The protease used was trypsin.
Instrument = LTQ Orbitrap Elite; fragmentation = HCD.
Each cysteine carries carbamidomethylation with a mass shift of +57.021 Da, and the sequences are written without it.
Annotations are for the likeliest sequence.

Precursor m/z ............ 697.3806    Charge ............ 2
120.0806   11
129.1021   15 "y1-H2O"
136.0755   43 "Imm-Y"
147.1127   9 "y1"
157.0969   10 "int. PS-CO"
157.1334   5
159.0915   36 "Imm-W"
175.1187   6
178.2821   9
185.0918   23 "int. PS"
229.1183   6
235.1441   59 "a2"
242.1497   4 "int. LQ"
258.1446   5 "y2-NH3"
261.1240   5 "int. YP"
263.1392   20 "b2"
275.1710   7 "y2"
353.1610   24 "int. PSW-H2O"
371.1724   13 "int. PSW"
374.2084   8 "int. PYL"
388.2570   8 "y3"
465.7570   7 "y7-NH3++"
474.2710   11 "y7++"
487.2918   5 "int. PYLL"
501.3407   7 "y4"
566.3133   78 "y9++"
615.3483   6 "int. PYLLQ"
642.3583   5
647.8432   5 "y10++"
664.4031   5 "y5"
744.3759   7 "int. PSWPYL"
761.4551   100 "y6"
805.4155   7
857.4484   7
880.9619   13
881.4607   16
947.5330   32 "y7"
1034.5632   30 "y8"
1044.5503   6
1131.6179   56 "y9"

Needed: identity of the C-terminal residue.
Lysine (K)

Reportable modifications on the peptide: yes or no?
No, nothing to report.

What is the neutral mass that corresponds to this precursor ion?
By the relation M = (m/z − 1.00728) × 2, M is 1392.747 Da.

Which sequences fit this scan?
VYPSWPYLLQK, probability 0.99

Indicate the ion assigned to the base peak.
You are looking at y6 at m/z 761.4551, which corresponds to the last 6 residues (PYLLQK), charge 1+.